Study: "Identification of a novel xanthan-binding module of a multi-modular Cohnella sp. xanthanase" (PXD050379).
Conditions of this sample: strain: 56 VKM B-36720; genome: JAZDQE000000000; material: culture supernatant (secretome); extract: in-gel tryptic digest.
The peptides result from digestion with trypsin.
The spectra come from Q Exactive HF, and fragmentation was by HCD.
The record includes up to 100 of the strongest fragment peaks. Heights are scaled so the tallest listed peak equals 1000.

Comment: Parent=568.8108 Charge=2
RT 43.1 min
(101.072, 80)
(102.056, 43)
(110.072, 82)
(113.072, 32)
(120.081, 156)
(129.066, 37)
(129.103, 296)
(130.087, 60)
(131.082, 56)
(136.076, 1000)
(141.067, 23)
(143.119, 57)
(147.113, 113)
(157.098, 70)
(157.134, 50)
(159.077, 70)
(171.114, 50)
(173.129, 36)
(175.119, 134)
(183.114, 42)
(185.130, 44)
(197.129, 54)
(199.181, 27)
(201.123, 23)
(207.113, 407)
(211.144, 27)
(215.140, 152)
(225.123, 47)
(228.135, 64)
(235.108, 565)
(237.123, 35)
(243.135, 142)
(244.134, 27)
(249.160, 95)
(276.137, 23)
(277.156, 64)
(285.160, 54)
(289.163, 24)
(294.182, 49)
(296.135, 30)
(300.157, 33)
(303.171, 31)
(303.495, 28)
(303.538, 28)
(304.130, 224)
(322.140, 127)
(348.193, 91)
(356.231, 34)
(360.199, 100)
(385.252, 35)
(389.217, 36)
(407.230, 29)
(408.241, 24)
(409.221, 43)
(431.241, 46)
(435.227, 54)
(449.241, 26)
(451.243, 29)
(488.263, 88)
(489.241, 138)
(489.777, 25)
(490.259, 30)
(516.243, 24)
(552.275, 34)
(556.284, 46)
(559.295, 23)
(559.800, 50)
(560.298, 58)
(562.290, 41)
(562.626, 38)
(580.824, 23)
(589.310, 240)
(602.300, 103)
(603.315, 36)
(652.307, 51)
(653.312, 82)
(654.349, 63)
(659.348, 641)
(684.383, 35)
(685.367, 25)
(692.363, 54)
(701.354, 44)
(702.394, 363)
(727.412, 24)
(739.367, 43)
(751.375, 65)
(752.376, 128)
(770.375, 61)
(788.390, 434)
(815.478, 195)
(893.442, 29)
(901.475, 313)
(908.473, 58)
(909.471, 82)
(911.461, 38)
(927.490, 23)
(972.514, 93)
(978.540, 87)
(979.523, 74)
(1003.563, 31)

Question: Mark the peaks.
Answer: {"147.113": "y1", "294.182": "y2", "431.241": "y3", "488.263": "y4", "589.310": "y5", "702.394": "y6", "815.478": "y7", "408.241": "y7++", "978.540": "y8", "489.777": "y8++", "159.077": "b2", "322.140": "b3", "435.227": "b4", "129.103": "y1-H2O", "130.087": "y1-NH3", "277.156": "y2-NH3", "684.383": "y6-H2O", "685.367": "y6-NH3", "141.067": "b2-H2O", "304.130": "b3-H2O", "131.082": "a2", "407.230": "a4", "559.800": "precursor-H2O++", "560.298": "precursor-NH3++", "296.135": "internal TGH", "409.221": "internal LTGH", "110.072": "imm(H)", "120.081": "imm(F)", "136.076": "imm(Y)"}

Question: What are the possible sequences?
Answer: GTYLLTGHFK - 0.99

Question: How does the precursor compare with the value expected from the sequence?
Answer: Error +3.9 ppm vs. calculated m/z 568.8086.